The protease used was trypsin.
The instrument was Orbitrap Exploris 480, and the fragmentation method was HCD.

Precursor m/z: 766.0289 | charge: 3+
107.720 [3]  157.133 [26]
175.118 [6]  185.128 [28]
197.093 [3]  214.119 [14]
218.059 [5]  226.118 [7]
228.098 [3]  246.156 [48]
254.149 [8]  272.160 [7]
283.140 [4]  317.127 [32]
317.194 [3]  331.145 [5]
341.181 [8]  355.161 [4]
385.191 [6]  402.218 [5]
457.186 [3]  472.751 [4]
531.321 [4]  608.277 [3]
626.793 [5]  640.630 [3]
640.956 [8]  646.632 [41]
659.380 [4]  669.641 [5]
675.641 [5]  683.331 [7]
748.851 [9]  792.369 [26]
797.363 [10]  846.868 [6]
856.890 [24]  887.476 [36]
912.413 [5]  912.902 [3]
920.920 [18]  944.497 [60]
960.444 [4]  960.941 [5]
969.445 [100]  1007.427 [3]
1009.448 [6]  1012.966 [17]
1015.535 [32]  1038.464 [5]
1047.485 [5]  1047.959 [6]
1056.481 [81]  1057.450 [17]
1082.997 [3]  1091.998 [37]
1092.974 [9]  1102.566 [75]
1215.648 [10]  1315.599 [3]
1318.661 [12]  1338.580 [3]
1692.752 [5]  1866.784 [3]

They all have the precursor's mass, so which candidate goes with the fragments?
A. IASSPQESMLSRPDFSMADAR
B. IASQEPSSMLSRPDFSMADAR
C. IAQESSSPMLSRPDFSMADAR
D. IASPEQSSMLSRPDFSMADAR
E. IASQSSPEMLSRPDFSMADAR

Best fit: A

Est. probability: 99%
Peak identities: {"969.445": "y_17++", "1056.481": "y_19++", "246.156": "y_2", "1091.998": "y_20++", "185.128": "b_2", "157.133": "a_2", "792.369": "y_14++", "856.890": "y_15++", "920.920": "y_16++", "1012.966": "y_18++", "797.363": "y_7", "748.851": "y_13++", "254.149": "b_3-H2O", "341.181": "b_4-H2O", "683.331": "y_12++", "272.160": "b_3", "226.118": "internal PQ", "1009.448": "y_9", "175.118": "y_1", "1047.959": "y_19-NH3++", "1047.485": "y_19-H2O++", "960.941": "y_17-NH3++", "626.793": "y_11++", "912.413": "y_16-NH3++", "675.641": "y_18+++", "960.444": "y_17-H2O++", "355.161": "internal PQE", "1082.997": "y_20-H2O++"}
Another precursor seems to contribute: VNCISAGPMQTLAAR [z=2] - b_2 214.119, b_3 317.127, y_3 317.194, y_5 531.321, y_6 659.380, y_8 887.476, y_9 944.497, y_10 1015.535, y_11 1102.566, y_12 1215.648, y_13 1318.661